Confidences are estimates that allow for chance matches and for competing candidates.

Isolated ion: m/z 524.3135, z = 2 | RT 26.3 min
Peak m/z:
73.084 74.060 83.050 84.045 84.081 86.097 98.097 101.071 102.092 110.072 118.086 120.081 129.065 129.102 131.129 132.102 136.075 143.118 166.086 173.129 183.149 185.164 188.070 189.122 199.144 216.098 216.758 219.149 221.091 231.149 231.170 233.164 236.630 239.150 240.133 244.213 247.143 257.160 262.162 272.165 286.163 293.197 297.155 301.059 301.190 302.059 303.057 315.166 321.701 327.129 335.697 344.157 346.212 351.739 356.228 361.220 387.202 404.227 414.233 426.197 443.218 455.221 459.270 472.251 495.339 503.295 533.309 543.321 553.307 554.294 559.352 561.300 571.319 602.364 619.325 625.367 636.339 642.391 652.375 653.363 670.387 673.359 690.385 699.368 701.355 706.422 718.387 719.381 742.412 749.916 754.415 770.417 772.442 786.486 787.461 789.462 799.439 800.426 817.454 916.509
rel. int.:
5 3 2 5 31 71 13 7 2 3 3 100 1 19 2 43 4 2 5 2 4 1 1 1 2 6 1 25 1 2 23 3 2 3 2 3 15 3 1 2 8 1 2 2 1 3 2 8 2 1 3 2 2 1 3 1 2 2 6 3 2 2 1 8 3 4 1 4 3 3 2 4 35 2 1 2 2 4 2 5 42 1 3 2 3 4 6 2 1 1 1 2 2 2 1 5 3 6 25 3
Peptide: KQSQVVFVL, probability 0.99
Modifications: none; Elemental formula: C49H82N12O13; Calculated mass: 1046.6124 Da; Mass error: +0.0 ppm; Cleavages seen: 6 of 8; Stretches of unproven order: K1-Q2, S3-Q4
Labelled peaks: imm. Q-NH3 = 84.045, imm. K-NH3 = 84.081, imm. L/I = 86.097, imm. Q = 101.071, imm. F = 120.081, y1 = 132.102, internal VV = 199.144, internal QS = 216.098, internal VF-CO = 219.149, y2 = 231.170, b4 2+ = 236.630, b2-H2O = 239.150, b2-NH3 = 240.133, internal VF = 247.143, b2 = 257.160, b5 2+ = 286.163, internal SQV-H2O = 297.155, internal SQV = 315.166, b6 2+ = 335.697, internal QSQ = 344.157, internal VVF = 346.212, internal SQVV = 414.233, b4-NH3 = 455.221, b4 = 472.251, a5 = 543.321, b5-H2O = 553.307, b5-NH3 = 554.294, b5 = 571.319, a6 = 642.391, b6-H2O = 652.375, b6-NH3 = 653.363, b6 = 670.387, a7 = 789.462, b7-H2O = 799.439, b7-NH3 = 800.426, b7 = 817.454

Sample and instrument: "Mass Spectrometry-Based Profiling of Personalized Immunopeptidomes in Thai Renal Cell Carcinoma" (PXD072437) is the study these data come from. Origin (species): Homo sapiens. Conditions of this sample: material: kidney tumour tissue; clinical group: renal cell carcinoma; extract: HLA class I immunopeptides (W6/32 immunoprecipitation); fraction: 6. Protease: none. Measurements were performed with Q Exactive HF as the instrument.